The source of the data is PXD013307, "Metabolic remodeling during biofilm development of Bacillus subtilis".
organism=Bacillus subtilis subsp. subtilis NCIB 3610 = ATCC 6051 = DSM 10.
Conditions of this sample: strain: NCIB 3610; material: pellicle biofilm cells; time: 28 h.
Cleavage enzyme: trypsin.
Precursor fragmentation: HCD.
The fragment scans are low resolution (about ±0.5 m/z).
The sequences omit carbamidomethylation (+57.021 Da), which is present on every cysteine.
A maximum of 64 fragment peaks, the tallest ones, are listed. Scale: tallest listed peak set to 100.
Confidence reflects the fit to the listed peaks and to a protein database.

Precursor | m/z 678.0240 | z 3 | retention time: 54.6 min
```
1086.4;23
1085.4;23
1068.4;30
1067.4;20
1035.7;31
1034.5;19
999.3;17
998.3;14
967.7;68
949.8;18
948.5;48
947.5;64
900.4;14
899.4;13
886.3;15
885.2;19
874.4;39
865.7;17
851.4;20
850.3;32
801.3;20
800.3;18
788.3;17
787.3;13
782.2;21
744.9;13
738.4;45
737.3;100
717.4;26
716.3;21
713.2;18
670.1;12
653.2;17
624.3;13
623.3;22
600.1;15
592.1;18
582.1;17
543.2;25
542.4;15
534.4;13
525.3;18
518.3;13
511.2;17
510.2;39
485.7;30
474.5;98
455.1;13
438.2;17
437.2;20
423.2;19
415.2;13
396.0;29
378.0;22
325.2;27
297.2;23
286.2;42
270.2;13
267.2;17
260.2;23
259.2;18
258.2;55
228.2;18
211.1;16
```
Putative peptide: VWEEHFGLSPINLSYLK - very strong, 99%
PTMs: none
Monoisotopic mass: 2031.0466 Da
Error: +1.8 ppm
Matched intensity: 50%
Backbone bonds with an ion: 10 of 16
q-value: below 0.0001
Source protein: Asparagine synthetase [glutamine-hydrolyzing] 2 (asnH, P42113)
Taxon: Bacillus subtilis
Identified fragments:
ion	m/z
a2+	258.2
y2+	260.2
b2+	286.2
y3+	423.2
y8++	474.5
y4+	510.2
y4+ isotope	511.2
b9++	543.2
y5+	623.3
a5+	653.2
y6+	737.3
y6+ isotope	738.4
y13++	744.9
a6+ or y14-H2O++	800.3
y7+	850.3
y7+ isotope	851.4
y15++	874.4
y8+	947.5
y8+ isotope	948.5
b8+	998.3
y9+	1034.5
b9-H2O+	1067.4
b9+	1085.4